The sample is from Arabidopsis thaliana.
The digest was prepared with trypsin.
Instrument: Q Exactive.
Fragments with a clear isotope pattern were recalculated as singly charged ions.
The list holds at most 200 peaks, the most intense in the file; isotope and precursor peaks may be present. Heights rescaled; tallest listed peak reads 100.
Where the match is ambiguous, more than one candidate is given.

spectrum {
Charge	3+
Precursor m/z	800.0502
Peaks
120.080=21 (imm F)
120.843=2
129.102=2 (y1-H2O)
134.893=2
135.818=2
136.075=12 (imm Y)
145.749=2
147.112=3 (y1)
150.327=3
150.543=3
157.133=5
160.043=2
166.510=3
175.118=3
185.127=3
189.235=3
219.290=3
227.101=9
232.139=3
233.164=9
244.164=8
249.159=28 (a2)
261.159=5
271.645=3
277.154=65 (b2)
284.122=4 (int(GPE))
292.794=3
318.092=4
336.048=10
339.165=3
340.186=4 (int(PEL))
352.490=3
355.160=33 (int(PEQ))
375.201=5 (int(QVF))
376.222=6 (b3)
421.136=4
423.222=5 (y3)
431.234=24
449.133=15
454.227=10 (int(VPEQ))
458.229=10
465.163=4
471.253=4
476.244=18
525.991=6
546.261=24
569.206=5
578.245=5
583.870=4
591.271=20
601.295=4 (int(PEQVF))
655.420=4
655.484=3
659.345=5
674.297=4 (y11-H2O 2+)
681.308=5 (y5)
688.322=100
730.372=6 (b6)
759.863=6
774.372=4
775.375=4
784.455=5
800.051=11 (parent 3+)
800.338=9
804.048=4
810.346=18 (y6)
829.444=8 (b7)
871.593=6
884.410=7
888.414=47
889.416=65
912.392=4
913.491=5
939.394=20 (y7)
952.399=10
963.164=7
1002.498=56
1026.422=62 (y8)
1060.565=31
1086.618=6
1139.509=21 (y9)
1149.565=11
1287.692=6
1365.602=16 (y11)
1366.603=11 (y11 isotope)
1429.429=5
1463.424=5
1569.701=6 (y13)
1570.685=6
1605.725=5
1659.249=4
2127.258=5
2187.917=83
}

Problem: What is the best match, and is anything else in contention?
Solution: LYVPEQVFGPELSEEEEFEK (prob. 0.99)

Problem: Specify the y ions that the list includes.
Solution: y1, y3, y5, y6, y7, y8, y9, y11 and y13.

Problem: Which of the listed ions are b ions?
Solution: b2, b3, b6 and b7.